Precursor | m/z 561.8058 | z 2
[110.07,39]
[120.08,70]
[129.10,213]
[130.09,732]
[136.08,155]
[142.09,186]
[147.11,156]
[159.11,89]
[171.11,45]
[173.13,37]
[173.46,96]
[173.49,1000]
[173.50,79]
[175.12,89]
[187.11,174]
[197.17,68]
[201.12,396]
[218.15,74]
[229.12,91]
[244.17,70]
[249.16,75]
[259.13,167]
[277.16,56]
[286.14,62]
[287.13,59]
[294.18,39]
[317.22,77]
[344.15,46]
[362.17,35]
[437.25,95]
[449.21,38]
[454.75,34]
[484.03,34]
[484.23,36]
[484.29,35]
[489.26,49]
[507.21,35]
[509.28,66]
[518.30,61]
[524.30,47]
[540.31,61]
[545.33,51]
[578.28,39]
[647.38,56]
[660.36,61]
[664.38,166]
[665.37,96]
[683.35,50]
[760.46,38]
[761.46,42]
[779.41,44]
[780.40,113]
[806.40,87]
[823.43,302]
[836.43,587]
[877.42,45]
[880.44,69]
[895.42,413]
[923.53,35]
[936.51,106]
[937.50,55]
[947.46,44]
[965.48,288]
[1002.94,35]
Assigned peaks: 147.11 (y1 +K); 218.15 (y2 +A); 317.22 (y3 +V); 545.33 (y5 +ID); 660.36 (y6 +D); 823.43 (y7 +Y); 936.51 (y8 +L); 578.28 (b4); 806.40 (b6 +ID); 129.10 (y1-18); 130.09 (y1-17); 201.12 (y2-17); 159.11 (a1); 286.14 (DVA internal); 344.15 (DID internal); 507.21 (YDID internal); 136.08 (Imm-Y)
Candidate: K[+58.0055]LYDIDVAK
Conf.: 75%
Measured neutral mass: 1121.597 Da

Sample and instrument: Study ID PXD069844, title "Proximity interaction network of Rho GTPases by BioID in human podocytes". The sample analysed here came from Homo sapiens. Sample conditions: material: immortalized podocytes, streptavidin pulldown; treatment: BioID bait Cdc42; genotype: wild type. Peptides were produced with trypsin as the protease. Data acquired on Orbitrap Fusion.